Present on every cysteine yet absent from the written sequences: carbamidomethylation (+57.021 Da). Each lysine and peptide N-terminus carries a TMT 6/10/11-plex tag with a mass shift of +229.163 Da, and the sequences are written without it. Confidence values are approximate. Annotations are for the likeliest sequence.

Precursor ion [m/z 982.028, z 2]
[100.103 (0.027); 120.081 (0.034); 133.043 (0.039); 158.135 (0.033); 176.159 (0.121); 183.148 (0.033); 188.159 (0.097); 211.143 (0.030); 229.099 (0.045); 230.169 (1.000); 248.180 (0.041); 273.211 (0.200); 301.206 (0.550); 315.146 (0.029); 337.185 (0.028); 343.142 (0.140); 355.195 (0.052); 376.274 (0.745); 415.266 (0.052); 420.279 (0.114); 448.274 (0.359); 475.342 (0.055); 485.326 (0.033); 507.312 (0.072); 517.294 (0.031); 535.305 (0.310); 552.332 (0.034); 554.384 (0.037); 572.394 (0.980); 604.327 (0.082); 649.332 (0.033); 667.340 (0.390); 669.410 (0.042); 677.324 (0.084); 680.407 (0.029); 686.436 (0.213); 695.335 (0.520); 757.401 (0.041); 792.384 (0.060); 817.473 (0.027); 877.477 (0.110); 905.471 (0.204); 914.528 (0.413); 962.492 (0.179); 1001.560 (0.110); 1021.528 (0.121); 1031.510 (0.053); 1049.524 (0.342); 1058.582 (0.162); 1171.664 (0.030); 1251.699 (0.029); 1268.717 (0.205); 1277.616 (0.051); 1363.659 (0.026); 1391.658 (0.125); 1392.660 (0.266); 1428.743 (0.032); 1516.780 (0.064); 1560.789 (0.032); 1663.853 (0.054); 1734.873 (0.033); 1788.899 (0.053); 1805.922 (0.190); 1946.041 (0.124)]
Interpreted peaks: {"376.274": "y1", "475.342": "y2", "572.394": "y3", "686.436": "y4", "817.473": "y5", "914.528": "y6", "1001.560": "y7", "1058.582": "y8", "1171.664": "y9", "1268.717": "y10", "1428.743": "y11", "301.206": "b1", "448.274": "b2", "535.305": "b3", "695.335": "b4", "792.384": "b5", "905.471": "b6", "962.492": "b7", "1049.524": "b8", "1277.616": "b10", "1391.658": "b11", "554.384": "y3-H2O", "669.410": "y4-NH3", "1251.699": "y10-NH3", "517.294": "b3-H2O", "677.324": "b4-H2O", "1031.510": "b8-H2O", "273.211": "a1", "420.279": "a2", "507.312": "a3", "667.340": "a4", "877.477": "a6", "1021.528": "a8", "1363.659": "a11", "183.148": "internal PL-CO", "211.143": "internal PL", "229.099": "internal PM", "343.142": "internal PMN", "355.195": "internal PLGS", "120.081": "immonium F", "133.043": "immonium C(cam)", "230.169": "intact tag"}
Best match: AFSCPLGSPMNPVK
Assignment confidence: secure, 99%
Mods: only the fixed ones
Bond coverage: 13 of 13
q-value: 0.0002
Organism: Nematostella vectensis
Order not shown by the fragments: none

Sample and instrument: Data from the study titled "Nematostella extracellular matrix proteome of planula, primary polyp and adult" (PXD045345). Sampled organism(s): Nematostella vectensis. Experimental condition: material: decellularized mesoglea (extracellular matrix). Enzyme used for proteolysis: trypsin. Acquisition instrument: Q Exactive.